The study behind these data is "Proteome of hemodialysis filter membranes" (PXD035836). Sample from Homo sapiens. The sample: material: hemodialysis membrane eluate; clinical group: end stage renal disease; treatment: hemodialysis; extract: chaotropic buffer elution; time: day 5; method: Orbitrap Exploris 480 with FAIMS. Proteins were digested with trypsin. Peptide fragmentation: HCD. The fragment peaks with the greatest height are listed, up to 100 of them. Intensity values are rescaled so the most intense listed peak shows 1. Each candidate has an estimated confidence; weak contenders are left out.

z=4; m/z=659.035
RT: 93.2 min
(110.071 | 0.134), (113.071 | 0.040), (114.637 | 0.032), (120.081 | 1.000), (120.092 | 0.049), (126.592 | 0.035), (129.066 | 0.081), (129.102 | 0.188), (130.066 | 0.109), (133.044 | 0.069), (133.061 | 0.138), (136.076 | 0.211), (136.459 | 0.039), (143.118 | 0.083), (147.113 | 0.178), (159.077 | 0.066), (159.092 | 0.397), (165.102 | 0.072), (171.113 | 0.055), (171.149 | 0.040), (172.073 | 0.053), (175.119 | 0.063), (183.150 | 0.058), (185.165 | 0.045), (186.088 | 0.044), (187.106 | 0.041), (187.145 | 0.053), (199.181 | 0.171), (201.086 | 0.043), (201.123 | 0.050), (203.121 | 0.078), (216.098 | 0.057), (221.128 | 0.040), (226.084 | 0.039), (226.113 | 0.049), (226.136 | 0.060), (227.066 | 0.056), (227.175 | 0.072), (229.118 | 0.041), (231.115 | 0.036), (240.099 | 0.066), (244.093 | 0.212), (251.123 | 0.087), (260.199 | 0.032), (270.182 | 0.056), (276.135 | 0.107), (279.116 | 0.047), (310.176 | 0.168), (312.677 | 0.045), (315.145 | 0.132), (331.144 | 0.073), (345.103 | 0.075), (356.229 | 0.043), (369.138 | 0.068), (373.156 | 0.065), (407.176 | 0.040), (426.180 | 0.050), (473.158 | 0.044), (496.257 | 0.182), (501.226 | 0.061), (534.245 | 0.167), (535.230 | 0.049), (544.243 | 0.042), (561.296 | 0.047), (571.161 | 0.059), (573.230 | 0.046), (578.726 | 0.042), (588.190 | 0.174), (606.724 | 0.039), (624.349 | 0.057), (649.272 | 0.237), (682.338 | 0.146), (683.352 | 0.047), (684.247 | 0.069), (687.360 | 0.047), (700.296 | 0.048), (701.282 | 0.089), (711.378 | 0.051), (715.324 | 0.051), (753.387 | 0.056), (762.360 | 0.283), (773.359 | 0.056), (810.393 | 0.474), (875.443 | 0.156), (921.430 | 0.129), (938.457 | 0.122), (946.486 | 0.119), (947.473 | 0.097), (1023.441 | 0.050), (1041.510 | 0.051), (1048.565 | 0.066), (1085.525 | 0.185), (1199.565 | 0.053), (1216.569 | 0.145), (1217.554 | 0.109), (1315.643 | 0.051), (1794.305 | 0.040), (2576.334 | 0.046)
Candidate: DQDNDLNTGNC[+57.0215]AVMFQGAWWYK (confidence 99%)
Modifications: carbamidomethylation on C11 | Molecular formula: C115H161N31O37S2 | Intensity explained: 59% | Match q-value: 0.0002 | From protein: Ficolin-2 (FCN2, Q15485) | Protein positions: 247-268 | Taxon: Homo sapiens | Measured neutral mass: 2632.111 Da | Order not shown by the fragments: D1-Q2, D3-N4, N7-A12
Peaks accounted for:
Imm-F	120.08
internal GA	129.07
y1-H2O	129.10
Imm-C(cam)	133.04
Imm-Y	136.08
internal AV-CO	143.12
y1	147.11
internal TG	159.08
Imm-W	159.09
internal AV	171.11
internal GN	172.07
internal QG	186.09
internal DL-CO	201.12
internal VM-CO	203.12
a2	216.10
b2-H2O	226.08
b2-NH3	227.07
internal DL	229.12
internal VM	231.12
b2	244.09
internal MF-CO	251.12
internal FQ	276.14
internal MF	279.12
y2	310.18
internal GAW	315.15
internal C[+57.0215]AV	331.14
internal DND	345.10
internal MFQ	407.18
b4	473.16
y3	496.26
internal GAWW	501.23
b5-NH3	571.16
b5	588.19
y4	682.34
b6-NH3	684.25
b6	701.28
y5	753.39
y6	810.39
y7-NH3	921.43
y7	938.46
y8	1085.53
y9	1216.57
y10	1315.64